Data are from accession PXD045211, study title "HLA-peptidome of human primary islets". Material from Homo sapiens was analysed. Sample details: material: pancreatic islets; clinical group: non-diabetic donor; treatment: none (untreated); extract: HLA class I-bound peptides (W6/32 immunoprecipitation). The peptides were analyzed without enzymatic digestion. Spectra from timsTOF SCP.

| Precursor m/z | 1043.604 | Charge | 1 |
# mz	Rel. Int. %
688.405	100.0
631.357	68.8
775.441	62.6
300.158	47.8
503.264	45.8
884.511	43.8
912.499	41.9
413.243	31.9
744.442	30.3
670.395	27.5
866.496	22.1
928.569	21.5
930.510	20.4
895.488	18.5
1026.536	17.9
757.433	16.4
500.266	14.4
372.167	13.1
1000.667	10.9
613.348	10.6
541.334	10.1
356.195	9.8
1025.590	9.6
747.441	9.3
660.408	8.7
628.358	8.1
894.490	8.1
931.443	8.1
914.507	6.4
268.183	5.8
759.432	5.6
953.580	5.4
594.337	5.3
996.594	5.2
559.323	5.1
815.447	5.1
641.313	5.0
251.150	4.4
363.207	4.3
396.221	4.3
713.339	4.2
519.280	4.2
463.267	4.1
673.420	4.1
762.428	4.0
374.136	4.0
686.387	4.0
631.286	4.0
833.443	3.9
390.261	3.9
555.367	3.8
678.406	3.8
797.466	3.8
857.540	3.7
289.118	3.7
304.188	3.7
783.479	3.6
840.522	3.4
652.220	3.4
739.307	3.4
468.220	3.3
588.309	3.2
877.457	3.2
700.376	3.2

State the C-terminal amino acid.
L/I, leucine or isoleucine.

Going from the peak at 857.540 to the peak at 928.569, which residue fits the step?
Delta = 71.029; match: alanine (A) (residue mass 71.037).

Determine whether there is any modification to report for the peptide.
None to report.

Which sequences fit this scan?
DALLKFSHI
Probability correct: 99%

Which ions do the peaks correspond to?
356.195 (y3) | 503.264 (y4) | 631.357 (y5) | 744.442 (y6) | 857.540 (y7) | 928.569 (y8) | 300.158 (b3) | 413.243 (b4) | 541.334 (b5) | 688.405 (b6) | 775.441 (b7) | 912.499 (b8) | 251.150 (y2-H2O) | 613.348 (y5-H2O) | 670.395 (b6-H2O) | 757.433 (b7-H2O) | 894.490 (b8-H2O) | 895.488 (b8-NH3) | 660.408 (a6) | 747.441 (a7) | 884.511 (a8) | 1025.590 (parent-H2O) | 363.207 (int. KFS) | 372.167 (int. FSH) | 500.266 (int. KFSH)

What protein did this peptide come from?
Bax inhibitor 1 (TMBIM6, P55061), residues 11 to 19.